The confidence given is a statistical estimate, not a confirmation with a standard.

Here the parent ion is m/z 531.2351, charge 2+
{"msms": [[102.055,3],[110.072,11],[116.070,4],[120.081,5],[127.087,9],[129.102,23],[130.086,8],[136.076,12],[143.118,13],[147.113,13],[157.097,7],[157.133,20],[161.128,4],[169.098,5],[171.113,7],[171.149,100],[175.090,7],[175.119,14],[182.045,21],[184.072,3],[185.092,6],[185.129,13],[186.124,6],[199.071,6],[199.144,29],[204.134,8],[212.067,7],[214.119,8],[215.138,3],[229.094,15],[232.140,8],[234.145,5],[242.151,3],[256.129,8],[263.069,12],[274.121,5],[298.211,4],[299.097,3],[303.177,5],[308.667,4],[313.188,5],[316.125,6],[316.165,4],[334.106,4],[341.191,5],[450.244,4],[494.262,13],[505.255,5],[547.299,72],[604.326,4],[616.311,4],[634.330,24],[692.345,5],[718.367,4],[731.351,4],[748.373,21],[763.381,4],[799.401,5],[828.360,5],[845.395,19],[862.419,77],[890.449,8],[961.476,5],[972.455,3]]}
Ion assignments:
147.113 → y1 +K
234.145 → y2 +S
494.262 → y4 +PY
799.401 → y7 +AYA
263.069 → b2 +DM[Oxidation]
334.106 → b3 +A
129.102 → y1-H2O
130.086 → y1-NH3
199.071 → b2-CH4SO
136.076 → imm. Y
Proposed peptide: DM[Oxidation]AYAPYSK (very likely)
Modifications: oxidation on M2
Theoretical neutral mass: 1060.4535 Da
Error: +2.0 ppm
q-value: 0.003
Measured neutral mass: 1060.456 Da
Stretches of unproven order: D1-M2, Y4-A5, P6-Y7

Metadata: This sample is of Bacillus subtilis subsp. subtilis str. 168 origin. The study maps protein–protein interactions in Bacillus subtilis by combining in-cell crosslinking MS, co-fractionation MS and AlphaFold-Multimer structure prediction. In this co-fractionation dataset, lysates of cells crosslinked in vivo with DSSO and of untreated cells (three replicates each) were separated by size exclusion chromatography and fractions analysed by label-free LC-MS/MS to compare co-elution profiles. The sample: strain: 168. Digest: trypsin. Instrument of acquisition: Q Exactive.